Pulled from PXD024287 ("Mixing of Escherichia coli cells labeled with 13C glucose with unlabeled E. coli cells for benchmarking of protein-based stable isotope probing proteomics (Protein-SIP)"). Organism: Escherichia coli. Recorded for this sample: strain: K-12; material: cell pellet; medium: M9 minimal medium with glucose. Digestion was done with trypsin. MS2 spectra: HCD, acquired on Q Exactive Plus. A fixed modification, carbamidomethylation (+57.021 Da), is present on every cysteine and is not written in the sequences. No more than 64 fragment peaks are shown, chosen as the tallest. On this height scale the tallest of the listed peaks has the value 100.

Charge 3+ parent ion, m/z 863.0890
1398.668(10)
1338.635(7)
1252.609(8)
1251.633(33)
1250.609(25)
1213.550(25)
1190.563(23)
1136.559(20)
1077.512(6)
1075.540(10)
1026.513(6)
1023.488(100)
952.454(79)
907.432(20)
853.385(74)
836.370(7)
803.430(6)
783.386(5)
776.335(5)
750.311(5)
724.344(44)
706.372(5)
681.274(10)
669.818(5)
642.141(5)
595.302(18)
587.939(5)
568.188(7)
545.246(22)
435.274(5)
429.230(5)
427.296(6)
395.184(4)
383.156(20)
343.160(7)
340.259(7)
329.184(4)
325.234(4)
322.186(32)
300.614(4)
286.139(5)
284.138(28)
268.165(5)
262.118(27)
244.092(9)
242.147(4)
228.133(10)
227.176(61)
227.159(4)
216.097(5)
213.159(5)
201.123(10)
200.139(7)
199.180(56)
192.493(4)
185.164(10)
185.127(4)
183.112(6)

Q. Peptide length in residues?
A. A total of 21 residues.

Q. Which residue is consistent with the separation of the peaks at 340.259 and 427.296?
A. Gap: 87.037 | Match: serine (S) | Residue mass: 87.032

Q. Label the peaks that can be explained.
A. 322.186 y2 | 435.274 y3 | 595.302 y4 | 724.344 y5 | 853.385 y6 | 952.454 y7 | 1023.488 y8 | 1136.559 y9 | 1250.609 y10 | 227.176 b2 | 340.259 b3 | 427.296 b4 | 907.432 b8 | 1190.563 b10 | 836.370 y6-NH3 | 783.386 y12-H2O^2 | 199.180 a2 | 183.112 internal IS-H2O | 185.127 internal LA | 200.139 internal NL-CO | 201.123 internal IS | 228.133 internal NL | 262.118 internal FN | 284.138 internal PW | 429.230 internal LISD | 545.246 internal PWFN

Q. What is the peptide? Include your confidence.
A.
  LLISDSYDPWFNLAVEECIFR, 0.99

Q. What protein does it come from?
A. Lipoate-protein ligase A (lplA, P60776), residues 6 to 26.